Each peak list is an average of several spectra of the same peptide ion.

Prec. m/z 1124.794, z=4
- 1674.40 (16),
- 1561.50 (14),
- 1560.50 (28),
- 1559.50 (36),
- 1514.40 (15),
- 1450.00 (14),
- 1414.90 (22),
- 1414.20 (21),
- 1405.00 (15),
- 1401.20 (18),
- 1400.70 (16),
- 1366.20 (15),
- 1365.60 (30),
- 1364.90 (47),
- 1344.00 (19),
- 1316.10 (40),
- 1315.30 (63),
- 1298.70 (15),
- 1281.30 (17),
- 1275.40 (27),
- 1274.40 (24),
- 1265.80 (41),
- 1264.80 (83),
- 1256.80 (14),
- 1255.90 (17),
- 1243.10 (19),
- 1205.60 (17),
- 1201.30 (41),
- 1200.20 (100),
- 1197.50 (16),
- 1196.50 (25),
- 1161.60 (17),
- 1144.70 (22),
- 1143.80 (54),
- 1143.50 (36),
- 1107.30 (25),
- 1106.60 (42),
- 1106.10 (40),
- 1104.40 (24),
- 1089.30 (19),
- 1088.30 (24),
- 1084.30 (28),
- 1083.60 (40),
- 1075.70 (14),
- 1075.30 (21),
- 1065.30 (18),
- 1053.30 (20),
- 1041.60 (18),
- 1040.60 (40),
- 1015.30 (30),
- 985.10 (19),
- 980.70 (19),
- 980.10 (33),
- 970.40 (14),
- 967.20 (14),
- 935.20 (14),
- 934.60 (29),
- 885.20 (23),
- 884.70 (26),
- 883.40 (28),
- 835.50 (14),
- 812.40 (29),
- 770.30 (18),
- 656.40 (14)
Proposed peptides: {"TALLDAAGVASLLTTAEAVVTEIPKEEKDPGMGAMGGMGGGMGGGMF": "99%"}
PTMs: none; Chemical formula: C191H315N49O65S5; Calculated mass: 4495.1453 Da; Intensity explained: 44%; Cleavages seen: 16 of 46; Protein: 60 kDa heat shock protein, mitochondrial (Hspd1, P63039); Position in protein: 527-573; Protein's organism: Rattus norvegicus; Residues whose order the peaks leave open: T1-V9, T14-A16, E17-A18, P24-D29, P30-M32, G33-M35, G36-M38, G39-F47
Ions assigned:
770.30,y9
812.40,b9
883.40,b10
970.40,b11
980.10,b29 3+
1015.30,y12
1083.60,b12
1106.60,b23 2+
1143.80,y24 2+
1196.50,b13
1197.50,b13 iso1
1200.20,y25 2+
1264.80,y26 2+
1274.40,y15
1315.30,y27 2+
1364.90,y28 2+
1414.20,y29 2+
1514.40,y31 2+
1559.50,y18
1560.50,y18 iso1

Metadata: Organism(s): Rattus norvegicus. Ions fragmented via CID. Fragment tolerance: 0.5 m/z.